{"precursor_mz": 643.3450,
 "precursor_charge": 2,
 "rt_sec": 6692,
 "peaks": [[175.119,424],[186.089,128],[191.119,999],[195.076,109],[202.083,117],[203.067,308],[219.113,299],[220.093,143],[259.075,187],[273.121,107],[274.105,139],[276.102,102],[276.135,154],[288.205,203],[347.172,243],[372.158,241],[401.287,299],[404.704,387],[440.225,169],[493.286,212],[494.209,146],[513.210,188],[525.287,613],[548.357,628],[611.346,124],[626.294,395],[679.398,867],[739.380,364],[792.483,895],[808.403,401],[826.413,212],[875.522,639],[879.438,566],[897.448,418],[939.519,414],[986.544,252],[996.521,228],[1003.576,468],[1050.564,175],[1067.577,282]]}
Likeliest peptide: AFQM(+15.99)LMFLIR
P(correct): 0.99
Modified residues: oxidation on M4 | Calculated monoisotopic mass: 1284.6723 Da | Error: +2.5 ppm | Order not shown by the fragments: A1-F2
Fragment ions: 175.12 y1+ +R; 288.21 y2+ +I; 401.29 y3+ +L; 548.36 y4+ +F; 679.40 y5+ +M; 792.48 y6+ +L; 939.52 y7+ +M(+15.99); 1067.58 y8+ +Q; 219.11 b2+ +AF; 347.17 b3+ +Q; 494.21 b4+ +M(+15.99); 875.52 y7-CH4SO+; 1003.58 y8-CH4SO+; 191.12 a2+; 611.35 prec-CH4SO++; 276.10 int(QM(+15.99)); 276.14 int(FQ)

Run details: The material is from Bombyx mori. Sample details: material: whole animal; time: pupa, day 3 post-pupation; stage: pupa. Digestion protease: trypsin. MS2 spectra: HCD, acquired on Orbitrap Exploris 480.